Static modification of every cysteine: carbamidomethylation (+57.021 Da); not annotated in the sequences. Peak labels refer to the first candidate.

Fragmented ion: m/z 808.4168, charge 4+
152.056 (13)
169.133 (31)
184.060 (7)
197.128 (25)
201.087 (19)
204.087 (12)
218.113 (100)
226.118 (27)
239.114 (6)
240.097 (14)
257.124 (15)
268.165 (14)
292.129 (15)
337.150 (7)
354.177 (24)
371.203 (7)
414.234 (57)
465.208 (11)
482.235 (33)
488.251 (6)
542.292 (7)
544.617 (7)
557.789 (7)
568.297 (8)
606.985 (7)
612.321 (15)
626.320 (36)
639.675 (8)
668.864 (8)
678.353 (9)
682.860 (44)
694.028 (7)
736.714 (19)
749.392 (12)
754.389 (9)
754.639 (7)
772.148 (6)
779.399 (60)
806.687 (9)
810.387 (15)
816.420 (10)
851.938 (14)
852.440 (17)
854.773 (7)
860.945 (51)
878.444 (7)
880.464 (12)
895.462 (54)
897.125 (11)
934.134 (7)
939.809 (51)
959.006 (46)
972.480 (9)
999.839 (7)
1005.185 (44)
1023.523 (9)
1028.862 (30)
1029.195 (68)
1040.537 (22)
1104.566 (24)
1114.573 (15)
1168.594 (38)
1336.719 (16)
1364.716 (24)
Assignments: {"169.133": "int PV-CO", "197.128": "int PV", "201.087": "y2-NH3", "218.113": "y2", "226.118": "int QP", "257.124": "int QQ", "268.165": "int APV", "292.129": "int YQ", "354.177": "int QQP", "414.234": "y4", "482.235": "int QQQP", "488.251": "int PVYQ", "542.292": "y5", "557.789": "b9++", "626.320": "b10++", "639.675": "b17+++", "678.353": "int PQQQPV", "682.860": "b11++", "694.028": "b18+++", "736.714": "b19+++", "779.399": "b20+++", "816.420": "b14-H2O++", "851.938": "b15-H2O++", "852.440": "b15-NH3++", "860.945": "b15++", "880.464": "b7", "895.462": "y8", "897.125": "b23+++", "939.809": "b24+++", "959.006": "b17++", "1005.185": "b26+++", "1023.523": "y9", "1028.862": "b27+++", "1029.195": "b27+++ 13C", "1040.537": "b18++", "1104.566": "b19++", "1114.573": "b9", "1168.594": "b20++", "1336.719": "a11", "1364.716": "b11"}
Best hit: RPLEQQQPHHIPTSAPVYQQPQQQPVAQ
Confidence in the match: good
Lower-ranked matches: none
Modifications: none
Chemical formula: C142H220N44O43
Calculated mass: 3229.6381 Da
Precursor neutral mass: 3229.638 Da
Peptide ends: one end was not made by the enzyme
Order not fixed by the main ion series: R1-Q7, P8-H9, P12-A15, P16-V17, P21-Q23, P25-V26

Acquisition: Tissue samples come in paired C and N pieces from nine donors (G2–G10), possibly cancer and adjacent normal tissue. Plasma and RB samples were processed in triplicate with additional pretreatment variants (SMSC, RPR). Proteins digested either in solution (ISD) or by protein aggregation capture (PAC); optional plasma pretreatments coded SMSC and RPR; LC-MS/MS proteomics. The digesting enzyme was trypsin. These are HCD spectra.